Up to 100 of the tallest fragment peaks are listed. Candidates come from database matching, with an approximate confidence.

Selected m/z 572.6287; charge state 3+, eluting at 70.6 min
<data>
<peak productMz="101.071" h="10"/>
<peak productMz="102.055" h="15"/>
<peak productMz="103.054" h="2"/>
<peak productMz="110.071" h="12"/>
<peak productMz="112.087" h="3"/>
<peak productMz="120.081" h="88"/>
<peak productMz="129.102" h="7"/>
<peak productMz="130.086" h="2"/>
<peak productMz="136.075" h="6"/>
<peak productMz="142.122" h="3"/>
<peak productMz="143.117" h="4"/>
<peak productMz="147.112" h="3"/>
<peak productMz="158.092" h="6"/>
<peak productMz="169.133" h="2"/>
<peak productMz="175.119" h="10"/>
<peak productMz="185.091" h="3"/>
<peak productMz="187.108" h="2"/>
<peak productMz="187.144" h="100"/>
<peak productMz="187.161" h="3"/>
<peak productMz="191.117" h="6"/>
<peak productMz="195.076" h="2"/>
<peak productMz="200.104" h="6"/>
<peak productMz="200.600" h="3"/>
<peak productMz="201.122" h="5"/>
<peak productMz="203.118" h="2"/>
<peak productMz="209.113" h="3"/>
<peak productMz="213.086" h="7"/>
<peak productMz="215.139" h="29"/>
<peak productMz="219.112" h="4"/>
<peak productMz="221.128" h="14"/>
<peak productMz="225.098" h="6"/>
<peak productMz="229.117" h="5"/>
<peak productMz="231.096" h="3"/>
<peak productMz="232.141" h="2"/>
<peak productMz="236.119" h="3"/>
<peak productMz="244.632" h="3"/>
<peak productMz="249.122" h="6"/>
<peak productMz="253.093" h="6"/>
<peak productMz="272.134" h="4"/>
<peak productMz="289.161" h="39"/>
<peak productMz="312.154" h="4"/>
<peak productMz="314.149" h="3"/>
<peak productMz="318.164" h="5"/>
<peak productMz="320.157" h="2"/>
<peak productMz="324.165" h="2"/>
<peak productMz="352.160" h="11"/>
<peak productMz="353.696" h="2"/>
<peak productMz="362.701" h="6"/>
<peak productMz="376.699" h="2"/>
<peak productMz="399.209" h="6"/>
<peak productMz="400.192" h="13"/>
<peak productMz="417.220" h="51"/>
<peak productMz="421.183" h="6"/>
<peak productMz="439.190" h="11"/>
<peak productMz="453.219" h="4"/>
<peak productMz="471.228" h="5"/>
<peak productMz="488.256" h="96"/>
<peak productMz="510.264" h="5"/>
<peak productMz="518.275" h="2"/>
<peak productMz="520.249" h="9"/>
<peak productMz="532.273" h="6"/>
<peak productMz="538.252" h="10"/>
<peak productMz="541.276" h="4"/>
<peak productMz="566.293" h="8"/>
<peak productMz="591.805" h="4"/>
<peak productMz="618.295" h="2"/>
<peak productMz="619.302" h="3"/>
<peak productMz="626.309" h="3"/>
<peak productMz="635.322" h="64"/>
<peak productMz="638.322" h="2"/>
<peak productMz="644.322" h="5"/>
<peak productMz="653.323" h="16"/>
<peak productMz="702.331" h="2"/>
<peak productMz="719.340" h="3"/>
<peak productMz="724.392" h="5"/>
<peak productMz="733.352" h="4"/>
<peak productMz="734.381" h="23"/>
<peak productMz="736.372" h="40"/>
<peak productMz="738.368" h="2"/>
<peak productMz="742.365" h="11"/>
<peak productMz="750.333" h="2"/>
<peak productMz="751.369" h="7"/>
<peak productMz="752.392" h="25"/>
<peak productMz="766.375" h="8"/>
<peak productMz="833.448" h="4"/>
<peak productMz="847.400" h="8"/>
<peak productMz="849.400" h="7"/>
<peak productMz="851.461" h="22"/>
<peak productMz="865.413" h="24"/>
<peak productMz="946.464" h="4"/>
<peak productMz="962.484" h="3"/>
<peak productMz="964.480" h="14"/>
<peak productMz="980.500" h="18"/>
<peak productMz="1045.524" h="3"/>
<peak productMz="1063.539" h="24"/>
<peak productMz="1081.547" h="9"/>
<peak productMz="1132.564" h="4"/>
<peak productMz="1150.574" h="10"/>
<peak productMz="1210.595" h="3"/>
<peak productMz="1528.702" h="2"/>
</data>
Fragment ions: Q immonium (101.071) | E immonium (102.055) | H immonium (110.071) | R-NH3 immonium (112.087) | F immonium (120.081) | y1-NH3 (158.092) | y1 (175.119) | int SV (187.108) | a2 (187.144) | int FA-CO (191.117) | int AQ (200.104) | y4-NH3++ (200.600) | int VE-CO (201.122) | y4++ (209.113) | int ET-H2O (213.086) | b2 (215.139) | int FA (219.112) | int TF-CO (221.128) | int HS (225.098) | int VE (229.117) | int ET (231.096) | y2 (232.141) | y5-NH3++ (236.119) | y5++ (244.632) | int TF (249.122) | int DH (253.093) | y3-NH3 (272.134) | y3 (289.161) | y6++ (318.164) | int TFA (320.157) | int HSV (324.165) | int VDH (352.160) | b7++ (376.699) | y4-H2O (399.209) | y4-NH3 (400.192) | y4 (417.220) | int VDHS (439.190) | y5-NH3 (471.228) | y5 (488.256) | y10++ (532.273) | b10++ (541.276) | b5 (566.293) | y6-NH3 (618.295) | y6 (635.322) | y12++ (644.322) | b6 (653.323) | y7-NH3 (719.340) | a7 (724.392) | b7-H2O (734.381) | y7 (736.372) | y14-H2O++ (742.365) | y14++ (751.369) | b7 (752.392) | b8-H2O (833.448) | y8-H2O (847.400) | b8 (851.461) | y8 (865.413) | y9-H2O (946.464) | b9-H2O (962.484) | y9 (964.480) | b9 (980.500) | y10 (1063.539) | b10 (1081.547) | y11-H2O (1132.564) | y11 (1150.574) | b11-H2O (1210.595)
Match: TIVDHSVVETFAQGGR
Estimated confidence: 0.99
Formula: C74H118N22O25
Mass error: +0.2 ppm
Cleavages seen: 13 of 15
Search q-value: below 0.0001
Measured neutral mass: 1714.864 Da
Residues the ladder does not order: T1-I2, V3-D4

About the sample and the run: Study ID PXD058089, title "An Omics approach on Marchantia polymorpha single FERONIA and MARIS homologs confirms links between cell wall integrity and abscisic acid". The origin of the sample is Marchantia polymorpha. Experimental condition: run type: fraction series; material: thallus with rhizoids; pooled conditions: Tak-1, Tak-2, Mpfer-1, Mpmri-1; extract: strong cation exchange fractionation; fraction: SCX fraction 8. Digestion: trypsin. Measured on Q Exactive Plus (HCD).